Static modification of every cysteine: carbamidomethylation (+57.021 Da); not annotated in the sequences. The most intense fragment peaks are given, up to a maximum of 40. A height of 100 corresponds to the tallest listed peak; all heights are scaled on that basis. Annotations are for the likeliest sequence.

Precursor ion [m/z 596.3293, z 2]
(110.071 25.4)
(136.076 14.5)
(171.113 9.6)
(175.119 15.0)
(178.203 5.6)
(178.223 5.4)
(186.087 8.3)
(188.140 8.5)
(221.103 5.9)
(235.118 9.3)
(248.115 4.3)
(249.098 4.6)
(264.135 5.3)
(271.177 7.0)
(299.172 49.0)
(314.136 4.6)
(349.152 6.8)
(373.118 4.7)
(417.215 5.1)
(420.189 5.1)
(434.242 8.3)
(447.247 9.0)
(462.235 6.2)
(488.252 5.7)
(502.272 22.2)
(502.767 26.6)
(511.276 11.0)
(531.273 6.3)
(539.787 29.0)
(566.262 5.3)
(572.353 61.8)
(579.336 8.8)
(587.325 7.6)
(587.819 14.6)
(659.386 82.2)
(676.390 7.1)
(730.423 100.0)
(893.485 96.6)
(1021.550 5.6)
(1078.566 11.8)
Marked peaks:
ion	m/z
imm. Y	136.076
b2	171.113
y1	175.119
internal GQ	186.087
a3	271.177
b3	299.172
internal GQY	349.152
internal GQYA	420.189
a4	434.242
y8++	447.247
b4	462.235
y9-H2O++	502.272
y9-NH3++	502.767
y9++	511.276
y10-NH3++	531.273
y10++	539.787
y5	572.353
precursor-H2O++	587.325
precursor-NH3++	587.819
y6	659.386
y7	730.423
y8	893.485
y9	1021.550
y10	1078.566
Best candidate: LGQYASPTAKR
Certainty: confident
Mods: none | Chemical formula: C52H86N16O16 | Precursor mass error: +2.7 ppm | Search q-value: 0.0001 | Neutral mass: 1190.644 Da | Residues the ladder does not order: P7-K10

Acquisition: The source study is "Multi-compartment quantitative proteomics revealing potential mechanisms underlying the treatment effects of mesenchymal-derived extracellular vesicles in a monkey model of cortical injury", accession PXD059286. Sample source (organism): Macaca mulatta. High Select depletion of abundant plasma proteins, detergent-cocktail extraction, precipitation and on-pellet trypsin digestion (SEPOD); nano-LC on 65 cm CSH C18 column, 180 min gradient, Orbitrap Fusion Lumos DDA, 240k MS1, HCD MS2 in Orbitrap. Enzyme used for proteolysis: trypsin. Fragment spectra were generated by HCD and measured on Orbitrap Fusion Lumos.